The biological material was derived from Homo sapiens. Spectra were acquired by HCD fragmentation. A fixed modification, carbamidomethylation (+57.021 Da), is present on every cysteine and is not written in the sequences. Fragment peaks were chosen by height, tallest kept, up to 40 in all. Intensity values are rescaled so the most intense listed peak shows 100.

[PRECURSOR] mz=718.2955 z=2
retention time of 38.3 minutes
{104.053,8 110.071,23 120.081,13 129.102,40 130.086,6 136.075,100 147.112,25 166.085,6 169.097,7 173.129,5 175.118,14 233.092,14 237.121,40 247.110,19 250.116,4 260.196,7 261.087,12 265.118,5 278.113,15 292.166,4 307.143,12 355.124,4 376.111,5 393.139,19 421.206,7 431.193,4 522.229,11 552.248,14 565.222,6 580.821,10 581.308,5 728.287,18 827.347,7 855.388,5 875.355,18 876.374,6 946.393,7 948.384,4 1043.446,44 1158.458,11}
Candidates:
  YNDPAFYEECK (99%)
PTMs: only the fixed ones | Formula: C64H86N14O22S | Explained intensity: 64% | Cleavages seen: 8 of 10 | Observed mass: 1434.576 Da | Order not fixed by the main ion series: Y1-N2
Annotation:
mz,ion
147.112,y1 +K
307.143,y2 +C
565.222,y4 +EE
728.287,y5 +Y
875.355,y6 +F
946.393,y7 +A
1043.446,y8 +P
522.229,y8++
1158.458,y9 +D
278.113,b2 +YN
393.139,b3 +D
129.102,y1-H2O
130.086,y1-NH3
261.087,b2-NH3
376.111,b3-NH3
250.116,a2
169.097,internal PA
431.193,internal DPAF
120.081,Imm-F
136.075,Imm-Y